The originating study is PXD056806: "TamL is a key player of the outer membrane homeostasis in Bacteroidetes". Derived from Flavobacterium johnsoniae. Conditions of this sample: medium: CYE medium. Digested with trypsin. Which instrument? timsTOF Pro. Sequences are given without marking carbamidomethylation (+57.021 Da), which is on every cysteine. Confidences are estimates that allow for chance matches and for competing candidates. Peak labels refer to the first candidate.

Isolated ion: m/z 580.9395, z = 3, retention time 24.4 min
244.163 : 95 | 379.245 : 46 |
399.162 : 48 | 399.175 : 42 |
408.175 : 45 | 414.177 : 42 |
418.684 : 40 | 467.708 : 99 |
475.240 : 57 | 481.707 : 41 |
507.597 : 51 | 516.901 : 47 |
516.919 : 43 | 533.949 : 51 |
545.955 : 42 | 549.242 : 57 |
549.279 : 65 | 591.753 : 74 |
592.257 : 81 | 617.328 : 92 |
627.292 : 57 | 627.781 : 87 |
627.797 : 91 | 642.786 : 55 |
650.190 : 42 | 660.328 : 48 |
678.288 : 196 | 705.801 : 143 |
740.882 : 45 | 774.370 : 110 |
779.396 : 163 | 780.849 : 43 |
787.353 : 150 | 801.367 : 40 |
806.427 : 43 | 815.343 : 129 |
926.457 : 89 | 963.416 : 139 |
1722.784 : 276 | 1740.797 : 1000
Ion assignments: y2 (244.163), y7 (779.396), y8 (926.457), b5 (678.288), b6 (815.343), b6(2+) (408.175), b7(2+) (481.707), b9(2+) (591.753), b11(2+) (705.801), y13-17(2+) (780.849), b6-18(2+) (399.175), a6 (787.353), precursor (1740.797), b9(2+) iso1 (592.257)
Peptide call: YNREDHFYGVESPK, probable
Calculated mass: 1739.7903 Da
Error: +3.6 ppm
Explained intensity: 56%
Taxon: Flavobacterium johnsoniae
Precursor neutral mass: 1739.797 Da